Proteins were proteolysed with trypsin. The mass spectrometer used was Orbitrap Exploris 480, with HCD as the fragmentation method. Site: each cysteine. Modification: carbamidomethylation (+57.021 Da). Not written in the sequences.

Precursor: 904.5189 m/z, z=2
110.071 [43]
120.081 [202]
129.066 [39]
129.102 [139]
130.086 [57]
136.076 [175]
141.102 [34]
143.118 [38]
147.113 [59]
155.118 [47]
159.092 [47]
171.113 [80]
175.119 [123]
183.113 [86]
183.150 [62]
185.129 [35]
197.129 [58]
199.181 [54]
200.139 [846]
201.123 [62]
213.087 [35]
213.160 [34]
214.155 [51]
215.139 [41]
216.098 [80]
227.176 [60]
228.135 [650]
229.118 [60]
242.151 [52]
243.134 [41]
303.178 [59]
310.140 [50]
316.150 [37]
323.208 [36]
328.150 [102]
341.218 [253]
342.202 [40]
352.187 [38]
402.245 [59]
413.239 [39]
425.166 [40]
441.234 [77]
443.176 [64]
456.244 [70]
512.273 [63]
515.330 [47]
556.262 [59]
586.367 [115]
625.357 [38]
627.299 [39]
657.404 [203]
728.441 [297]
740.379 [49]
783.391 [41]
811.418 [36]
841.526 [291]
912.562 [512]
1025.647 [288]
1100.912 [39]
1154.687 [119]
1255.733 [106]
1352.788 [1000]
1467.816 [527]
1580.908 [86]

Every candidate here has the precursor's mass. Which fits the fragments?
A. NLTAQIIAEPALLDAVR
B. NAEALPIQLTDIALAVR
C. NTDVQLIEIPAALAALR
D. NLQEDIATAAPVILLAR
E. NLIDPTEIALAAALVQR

NLIDPTEIALAAALVQR, labeled E.

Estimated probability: 0.99
What each peak is:
  1352.788 y_13
  200.139 a_2
  228.135 b_2
  1467.816 y_14
  912.562 y_9
  728.441 y_7
  841.526 y_8
  1025.647 y_10
  341.218 b_3
  657.404 y_6
  175.119 y_1
  1154.687 y_11
  586.367 y_5
  1255.733 y_12
  328.150 internal PTE
  1580.908 y_15
  441.234 internal PTEI
  456.244 b_4
  443.176 internal DPTE
  512.273 internal PTEIA
  201.123 internal ID-CO
  227.176 internal LI
  229.118 internal ID
  303.178 y_2
  402.245 y_3
  199.181 internal LI-CO
  310.140 internal PTE-H2O
  515.330 y_4
  783.391 b_7
  243.134 internal EI
  215.139 internal EI-CO
  342.202 internal LID
  625.357 internal PTEIAL
  323.208 b_3-H2O
  185.129 internal IA
  213.087 internal DP
  213.160 internal LV